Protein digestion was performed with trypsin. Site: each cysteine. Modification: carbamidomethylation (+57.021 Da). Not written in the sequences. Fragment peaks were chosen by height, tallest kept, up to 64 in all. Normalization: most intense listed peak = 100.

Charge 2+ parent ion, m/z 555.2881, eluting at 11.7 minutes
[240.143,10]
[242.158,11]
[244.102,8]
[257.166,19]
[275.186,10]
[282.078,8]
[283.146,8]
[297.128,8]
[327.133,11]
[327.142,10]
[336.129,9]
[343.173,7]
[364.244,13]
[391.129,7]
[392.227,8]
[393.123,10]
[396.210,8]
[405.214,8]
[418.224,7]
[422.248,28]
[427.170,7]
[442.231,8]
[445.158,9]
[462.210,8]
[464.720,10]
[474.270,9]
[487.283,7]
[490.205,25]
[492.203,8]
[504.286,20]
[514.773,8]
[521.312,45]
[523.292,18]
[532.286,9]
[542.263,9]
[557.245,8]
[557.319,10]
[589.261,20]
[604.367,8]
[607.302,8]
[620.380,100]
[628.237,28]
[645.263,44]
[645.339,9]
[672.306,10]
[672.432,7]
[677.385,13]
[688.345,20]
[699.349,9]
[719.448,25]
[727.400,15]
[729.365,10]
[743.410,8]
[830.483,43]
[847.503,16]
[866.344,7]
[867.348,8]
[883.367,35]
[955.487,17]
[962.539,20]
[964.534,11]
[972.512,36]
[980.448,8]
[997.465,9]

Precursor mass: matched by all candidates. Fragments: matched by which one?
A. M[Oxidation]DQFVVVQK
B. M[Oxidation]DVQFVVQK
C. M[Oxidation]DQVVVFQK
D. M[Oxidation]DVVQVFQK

Option C. How many b and y ions does each candidate match? 4 for A, 4 for B, 9 for C and 5 for D.

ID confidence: 0.99
Peak assignments: 620.38 y5, 521.31 y4, 830.48 y7-NH3, 490.21 b4, 719.45 y6, 589.26 b5, 962.54 y8, 504.29 y4-NH3, 688.35 b6, 523.29 p-CH4SO^2, 847.50 y7, 327.13 b3-CH4SO, 474.27 internal-VVFQ, 442.23 internal-DQVV, 405.21 y3-NH3, 391.13 b3